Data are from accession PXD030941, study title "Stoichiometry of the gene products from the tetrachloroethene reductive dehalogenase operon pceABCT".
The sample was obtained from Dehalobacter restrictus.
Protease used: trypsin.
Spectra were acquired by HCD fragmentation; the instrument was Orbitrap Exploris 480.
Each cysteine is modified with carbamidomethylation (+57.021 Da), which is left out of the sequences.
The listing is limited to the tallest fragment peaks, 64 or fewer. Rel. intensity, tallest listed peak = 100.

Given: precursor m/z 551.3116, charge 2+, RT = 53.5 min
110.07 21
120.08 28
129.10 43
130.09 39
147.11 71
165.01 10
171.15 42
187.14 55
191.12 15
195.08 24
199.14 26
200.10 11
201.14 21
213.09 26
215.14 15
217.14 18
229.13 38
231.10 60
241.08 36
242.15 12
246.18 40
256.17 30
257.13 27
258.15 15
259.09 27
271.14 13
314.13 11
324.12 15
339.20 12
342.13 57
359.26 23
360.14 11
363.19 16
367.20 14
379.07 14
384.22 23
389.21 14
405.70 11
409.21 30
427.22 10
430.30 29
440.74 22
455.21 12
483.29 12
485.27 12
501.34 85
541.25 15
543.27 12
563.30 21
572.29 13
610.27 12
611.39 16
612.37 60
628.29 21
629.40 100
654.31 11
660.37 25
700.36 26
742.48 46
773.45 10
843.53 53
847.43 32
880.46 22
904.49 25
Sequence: EETLQAALVK, probability 99%
Elemental formula: C48H84N12O17
Precursor error: +0.8 ppm
Cleavages seen: 8 of 9
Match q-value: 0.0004
Observed mass: 1100.609 Da
Annotated peaks:
ion	m/z
y1-H2O	129.10
y1-NH3	130.09
y1	147.11
int(TL-CO)	187.14
int(QA)	200.10
int(TL)	215.14
a2	231.10
b2-H2O	241.08
int(LQ)	242.15
y2	246.18
int(AAL)	256.17
b2	259.09
int(QAA)	271.14
b3-H2O	342.13
y3	359.26
b3	360.14
int(LQAA)	384.22
y4	430.30
b4-H2O	455.21
y5	501.34
y6-NH3	612.37
y6	629.40
b6-H2O	654.31
y7	742.48
y8	843.53